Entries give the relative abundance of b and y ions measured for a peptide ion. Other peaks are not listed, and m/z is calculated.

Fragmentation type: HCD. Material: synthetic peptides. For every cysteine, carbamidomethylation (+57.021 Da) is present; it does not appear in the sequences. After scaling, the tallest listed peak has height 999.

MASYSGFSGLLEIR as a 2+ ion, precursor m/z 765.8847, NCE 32
175.119   110 [y1]; 203.085   240 [b2]
288.203   190 [y2]; 290.117   240 [b3]
417.246   90 [y3]; 530.330   110 [y4]
540.212   10 [b5]; 643.414   50 [y5]
700.435   270 [y6]; 787.467   500 [y7]
934.536   240 [y8]; 991.557   699 [y9]
1078.589   999 [y10]; 1241.652   250 [y11]
1328.684   320 [y12]; 1399.722   60 [y13]

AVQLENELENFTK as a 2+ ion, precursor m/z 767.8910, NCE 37
147.113   220 [y1]; 171.113   699 [b2]
248.160   460 [y2]; 299.171   999 [b3]
395.229   350 [y3]; 412.255   100 [b4]
509.272   599 [y4]; 541.298   20 [b5]
638.314   410 [y5]; 751.398   290 [y6]
784.384   20 [b7]; 880.441   130 [y7]
994.484   220 [y8]; 1123.527   230 [y9]
1236.611   140 [y10]; 1364.669   20 [y11]

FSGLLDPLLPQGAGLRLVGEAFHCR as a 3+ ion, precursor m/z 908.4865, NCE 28
175.119   20 [y1]; 235.108   30 [b2]
292.129   60 [b3]; 405.213   90 [b4]
518.297   40 [b5]; 633.324   60 [b6]
690.314   20 [y5]; 771.902   10 [y14++]
843.461   20 [b8]; 884.457   450 [y16++]
940.999   90 [y17++]; 956.545   30 [b9]
997.541   50 [y18++]; 1046.068   999 [y19++]
1103.581   310 [y20++]; 1160.123   170 [y21++]
1245.176   20 [y23++]